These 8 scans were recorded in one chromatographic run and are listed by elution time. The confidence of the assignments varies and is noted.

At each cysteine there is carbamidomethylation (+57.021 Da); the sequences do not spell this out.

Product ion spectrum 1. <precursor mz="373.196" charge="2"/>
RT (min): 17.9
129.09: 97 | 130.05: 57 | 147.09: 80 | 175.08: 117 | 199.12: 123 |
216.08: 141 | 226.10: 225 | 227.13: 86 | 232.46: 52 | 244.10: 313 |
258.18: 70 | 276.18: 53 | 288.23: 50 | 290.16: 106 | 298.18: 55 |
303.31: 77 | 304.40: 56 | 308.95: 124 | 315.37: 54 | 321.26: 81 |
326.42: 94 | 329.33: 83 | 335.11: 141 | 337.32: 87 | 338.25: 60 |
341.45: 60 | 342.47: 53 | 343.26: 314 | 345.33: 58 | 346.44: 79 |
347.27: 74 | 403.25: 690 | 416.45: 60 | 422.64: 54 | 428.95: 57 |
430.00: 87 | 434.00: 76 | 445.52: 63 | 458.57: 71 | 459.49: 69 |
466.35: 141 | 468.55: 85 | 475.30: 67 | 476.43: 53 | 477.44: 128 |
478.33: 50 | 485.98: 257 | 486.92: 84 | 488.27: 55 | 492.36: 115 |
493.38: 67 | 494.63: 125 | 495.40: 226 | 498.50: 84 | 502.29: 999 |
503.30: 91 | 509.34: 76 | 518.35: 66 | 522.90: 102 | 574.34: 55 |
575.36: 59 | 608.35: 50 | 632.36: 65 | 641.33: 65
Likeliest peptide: no reliable match

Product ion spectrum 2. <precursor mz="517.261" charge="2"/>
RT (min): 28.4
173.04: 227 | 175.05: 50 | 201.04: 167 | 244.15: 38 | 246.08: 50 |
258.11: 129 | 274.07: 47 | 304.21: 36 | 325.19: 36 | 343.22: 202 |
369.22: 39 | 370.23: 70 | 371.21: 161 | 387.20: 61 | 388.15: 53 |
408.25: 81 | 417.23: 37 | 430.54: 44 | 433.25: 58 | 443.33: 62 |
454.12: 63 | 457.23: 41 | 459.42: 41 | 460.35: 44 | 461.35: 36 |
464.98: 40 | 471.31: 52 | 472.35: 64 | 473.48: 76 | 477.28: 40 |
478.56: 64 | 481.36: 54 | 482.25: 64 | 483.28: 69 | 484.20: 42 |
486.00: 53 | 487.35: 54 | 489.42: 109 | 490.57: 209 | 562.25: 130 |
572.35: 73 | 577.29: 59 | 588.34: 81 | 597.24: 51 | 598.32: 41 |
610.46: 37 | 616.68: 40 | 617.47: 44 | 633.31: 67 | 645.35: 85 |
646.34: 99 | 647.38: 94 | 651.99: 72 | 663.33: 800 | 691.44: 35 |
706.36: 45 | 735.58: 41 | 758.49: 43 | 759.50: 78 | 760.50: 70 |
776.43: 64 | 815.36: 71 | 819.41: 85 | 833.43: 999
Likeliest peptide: unknown

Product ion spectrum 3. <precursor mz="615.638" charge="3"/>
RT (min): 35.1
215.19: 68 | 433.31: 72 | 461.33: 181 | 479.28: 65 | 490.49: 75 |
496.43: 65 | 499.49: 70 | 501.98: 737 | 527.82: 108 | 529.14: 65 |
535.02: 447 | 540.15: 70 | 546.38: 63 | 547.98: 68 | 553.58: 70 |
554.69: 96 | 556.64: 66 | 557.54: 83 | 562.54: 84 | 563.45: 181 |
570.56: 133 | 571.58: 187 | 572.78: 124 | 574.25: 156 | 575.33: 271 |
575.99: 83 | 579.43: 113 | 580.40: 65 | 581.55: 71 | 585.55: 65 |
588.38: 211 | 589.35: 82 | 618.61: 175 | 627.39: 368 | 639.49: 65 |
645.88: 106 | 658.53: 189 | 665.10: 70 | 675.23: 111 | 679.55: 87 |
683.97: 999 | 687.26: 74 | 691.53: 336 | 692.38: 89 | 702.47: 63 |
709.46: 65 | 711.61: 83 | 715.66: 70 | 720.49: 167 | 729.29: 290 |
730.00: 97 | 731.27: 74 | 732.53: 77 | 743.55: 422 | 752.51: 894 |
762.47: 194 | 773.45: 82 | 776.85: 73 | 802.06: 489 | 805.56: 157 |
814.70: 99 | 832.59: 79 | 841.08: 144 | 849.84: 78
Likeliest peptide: no reliable match

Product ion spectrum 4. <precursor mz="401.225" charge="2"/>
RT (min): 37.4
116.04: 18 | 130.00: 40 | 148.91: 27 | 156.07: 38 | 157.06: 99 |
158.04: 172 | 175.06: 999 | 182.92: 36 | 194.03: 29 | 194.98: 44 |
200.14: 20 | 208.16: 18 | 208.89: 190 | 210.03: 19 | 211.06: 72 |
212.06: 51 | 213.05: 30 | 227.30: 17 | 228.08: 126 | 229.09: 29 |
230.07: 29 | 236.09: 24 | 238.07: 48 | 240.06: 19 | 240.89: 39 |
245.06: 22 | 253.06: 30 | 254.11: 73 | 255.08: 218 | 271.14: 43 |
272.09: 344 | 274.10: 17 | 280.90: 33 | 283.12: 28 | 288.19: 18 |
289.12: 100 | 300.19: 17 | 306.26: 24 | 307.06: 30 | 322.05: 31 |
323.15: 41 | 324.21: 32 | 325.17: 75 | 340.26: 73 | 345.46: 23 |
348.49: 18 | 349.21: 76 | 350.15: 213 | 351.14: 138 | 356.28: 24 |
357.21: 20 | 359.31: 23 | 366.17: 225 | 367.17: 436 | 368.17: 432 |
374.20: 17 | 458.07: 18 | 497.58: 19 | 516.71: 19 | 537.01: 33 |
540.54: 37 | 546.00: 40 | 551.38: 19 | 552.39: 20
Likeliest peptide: unidentified

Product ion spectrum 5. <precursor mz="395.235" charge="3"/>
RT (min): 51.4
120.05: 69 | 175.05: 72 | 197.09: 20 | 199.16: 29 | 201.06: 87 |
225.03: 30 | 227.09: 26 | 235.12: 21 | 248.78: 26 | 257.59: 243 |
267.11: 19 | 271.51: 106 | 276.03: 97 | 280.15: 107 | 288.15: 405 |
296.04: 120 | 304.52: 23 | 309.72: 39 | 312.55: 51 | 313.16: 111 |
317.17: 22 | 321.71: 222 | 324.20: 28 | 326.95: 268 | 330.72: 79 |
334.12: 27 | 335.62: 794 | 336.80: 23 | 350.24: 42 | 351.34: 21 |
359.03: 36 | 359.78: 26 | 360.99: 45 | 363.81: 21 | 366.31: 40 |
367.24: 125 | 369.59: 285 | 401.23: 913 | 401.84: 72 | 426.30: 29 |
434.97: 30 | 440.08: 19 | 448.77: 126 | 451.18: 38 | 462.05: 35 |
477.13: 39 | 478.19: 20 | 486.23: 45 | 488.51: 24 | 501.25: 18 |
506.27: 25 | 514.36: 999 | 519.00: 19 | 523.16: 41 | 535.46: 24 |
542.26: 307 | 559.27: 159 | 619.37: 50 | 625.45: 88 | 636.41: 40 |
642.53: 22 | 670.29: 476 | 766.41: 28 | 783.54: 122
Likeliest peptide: unidentified

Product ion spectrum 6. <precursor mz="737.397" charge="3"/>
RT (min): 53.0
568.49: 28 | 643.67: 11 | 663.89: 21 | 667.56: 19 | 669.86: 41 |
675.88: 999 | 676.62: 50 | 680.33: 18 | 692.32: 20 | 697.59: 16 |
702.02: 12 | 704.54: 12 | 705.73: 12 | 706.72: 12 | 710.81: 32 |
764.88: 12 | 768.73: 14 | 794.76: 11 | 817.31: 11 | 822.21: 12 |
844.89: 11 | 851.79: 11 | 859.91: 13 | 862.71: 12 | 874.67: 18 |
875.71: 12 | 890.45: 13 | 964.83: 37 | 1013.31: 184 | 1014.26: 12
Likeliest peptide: GQPPELAALPTPESTPVLHQK
Certainty: 85%
Peak annotations:
568.49: y10++
964.83: y18++
1013.31: y19++
675.88: y19+++

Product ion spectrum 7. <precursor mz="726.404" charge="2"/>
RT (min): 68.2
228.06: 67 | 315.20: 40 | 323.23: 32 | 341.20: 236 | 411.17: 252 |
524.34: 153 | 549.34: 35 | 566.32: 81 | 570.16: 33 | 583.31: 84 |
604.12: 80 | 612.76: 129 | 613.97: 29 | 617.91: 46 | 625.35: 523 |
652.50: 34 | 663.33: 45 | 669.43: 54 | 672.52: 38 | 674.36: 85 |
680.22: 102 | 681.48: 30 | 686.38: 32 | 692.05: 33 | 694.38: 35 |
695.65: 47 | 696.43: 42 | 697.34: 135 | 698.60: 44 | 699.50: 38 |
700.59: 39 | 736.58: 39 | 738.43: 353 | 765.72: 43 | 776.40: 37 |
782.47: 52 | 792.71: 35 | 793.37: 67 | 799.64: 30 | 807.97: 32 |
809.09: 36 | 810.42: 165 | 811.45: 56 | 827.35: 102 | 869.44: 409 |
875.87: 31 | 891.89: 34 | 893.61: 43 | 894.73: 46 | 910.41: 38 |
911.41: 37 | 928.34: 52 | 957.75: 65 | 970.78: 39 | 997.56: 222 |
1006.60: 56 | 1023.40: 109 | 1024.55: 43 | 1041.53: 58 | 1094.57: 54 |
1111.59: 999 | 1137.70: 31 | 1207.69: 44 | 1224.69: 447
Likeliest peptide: no peptide assigned

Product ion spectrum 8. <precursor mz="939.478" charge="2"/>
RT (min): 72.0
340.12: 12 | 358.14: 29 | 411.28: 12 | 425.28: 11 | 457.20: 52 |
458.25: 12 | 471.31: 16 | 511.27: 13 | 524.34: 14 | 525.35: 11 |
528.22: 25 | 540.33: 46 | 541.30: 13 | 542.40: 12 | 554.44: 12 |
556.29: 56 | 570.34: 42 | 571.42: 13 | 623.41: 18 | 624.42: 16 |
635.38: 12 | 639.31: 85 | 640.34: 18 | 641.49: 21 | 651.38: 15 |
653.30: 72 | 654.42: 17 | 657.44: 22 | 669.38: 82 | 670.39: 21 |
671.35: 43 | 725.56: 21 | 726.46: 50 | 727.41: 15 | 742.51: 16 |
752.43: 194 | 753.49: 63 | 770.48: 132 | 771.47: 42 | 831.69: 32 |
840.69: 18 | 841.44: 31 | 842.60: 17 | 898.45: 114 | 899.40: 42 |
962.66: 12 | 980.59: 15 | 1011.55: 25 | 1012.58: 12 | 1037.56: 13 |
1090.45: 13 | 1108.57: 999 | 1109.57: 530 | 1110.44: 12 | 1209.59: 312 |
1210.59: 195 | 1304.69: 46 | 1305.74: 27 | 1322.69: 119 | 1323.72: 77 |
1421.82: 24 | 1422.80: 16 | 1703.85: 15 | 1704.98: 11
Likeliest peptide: VVEEVLTPLGDCFMLR
Certainty: 99%
Peak annotations:
726.46: y5+
841.44: y6+
898.45: y7+
1011.55: y8+
1108.57: y9+
1209.59: y10+
1322.69: y11+
1421.82: y12+
457.20: b4+
556.29: b5+
669.38: b6+
770.48: b7+
980.59: b9+
1703.85: b15+
1304.69: y11-H2O+
752.43: b7-H2O+
528.22: a5+
641.49: a6+
458.25: b4+ M+1
670.39: b6+ M+1
727.41: y5+ M+1
753.49: b7-H2O+ M+1
771.47: b7+ M+1
842.60: y6+ M+1
899.40: y7+ M+1
1012.58: y8+ M+1
1109.57: y9+ M+1
1210.59: y10+ M+1
1323.72: y11+ M+1
1422.80: y12+ M+1
1704.98: b15+ M+1

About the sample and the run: The study covers Mus musculus and Rattus norvegicus. Experimental condition: material: brain membrane fraction; genotype: NRX3 knockout; treatment: affinity purification with anti-NRX3; method: Orbitrap Elite, CID top10. The digest was prepared with trypsin. Fragmentation by CID. Fragment m/z values are accurate only to about 0.5.